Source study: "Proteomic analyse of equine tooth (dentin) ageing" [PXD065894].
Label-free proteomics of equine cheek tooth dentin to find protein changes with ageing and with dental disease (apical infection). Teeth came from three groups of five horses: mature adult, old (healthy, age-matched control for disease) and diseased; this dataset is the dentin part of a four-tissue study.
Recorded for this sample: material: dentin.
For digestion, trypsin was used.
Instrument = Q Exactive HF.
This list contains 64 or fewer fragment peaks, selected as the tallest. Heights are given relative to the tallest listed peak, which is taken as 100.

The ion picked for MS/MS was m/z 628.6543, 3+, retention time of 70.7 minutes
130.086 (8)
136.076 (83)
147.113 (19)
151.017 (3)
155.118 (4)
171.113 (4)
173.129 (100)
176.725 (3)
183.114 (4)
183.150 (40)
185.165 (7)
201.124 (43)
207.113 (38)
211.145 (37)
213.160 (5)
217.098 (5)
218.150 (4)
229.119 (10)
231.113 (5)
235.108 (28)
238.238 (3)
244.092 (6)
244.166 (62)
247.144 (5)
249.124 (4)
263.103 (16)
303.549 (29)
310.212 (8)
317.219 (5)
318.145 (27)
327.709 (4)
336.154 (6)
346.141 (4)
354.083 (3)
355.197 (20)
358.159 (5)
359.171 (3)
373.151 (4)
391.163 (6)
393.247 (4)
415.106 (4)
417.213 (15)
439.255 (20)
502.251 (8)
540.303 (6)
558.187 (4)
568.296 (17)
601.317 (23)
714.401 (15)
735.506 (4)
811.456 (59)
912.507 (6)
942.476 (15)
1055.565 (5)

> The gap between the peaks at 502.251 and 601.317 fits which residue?
The gap is 99.066, which matches valine (V), residue mass 99.068.

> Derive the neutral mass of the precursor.
Neutral mass = 3 × (m/z − 1.00728) = 1882.941 Da.

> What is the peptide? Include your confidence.
YATVFDQFTPLVEEPK
Match confidence: 0.99

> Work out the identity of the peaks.
internal TV-CO = 173.129; Y immonium = 136.076; y2 = 244.166; y7 = 811.456; internal TV = 201.124; internal PL-CO = 183.150; a2 = 207.113; internal PL = 211.145; b2 = 235.108; b3-H2O = 318.145; y5 = 601.317; y3-H2O = 355.197; internal PLVE = 439.255; y1 = 147.113; internal PLVEE = 568.296; internal FD = 263.103; precursor 2+ = 942.476; y6 = 714.401; b4-H2O = 417.213; internal VE = 229.119; internal PLV = 310.212; y4 = 502.251; y1-NH3 = 130.086; internal LV-CO = 185.165; b3 = 336.154; internal FDQ = 391.163; internal DQ = 244.092; y8 = 912.507; internal VF = 247.144; internal VEE = 358.159; internal FT-H2O = 231.113; b2-H2O = 217.098; internal LV = 213.160; internal TV-H2O = 183.114; internal FT = 249.124

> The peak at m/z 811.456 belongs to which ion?
The peak at m/z 811.456 comes from y7, that is, the last 7 residues (PLVEEPK), charge 1+.

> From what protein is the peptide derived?
Albumin (ALB, A0A3Q2I2E9), residues 430 to 445.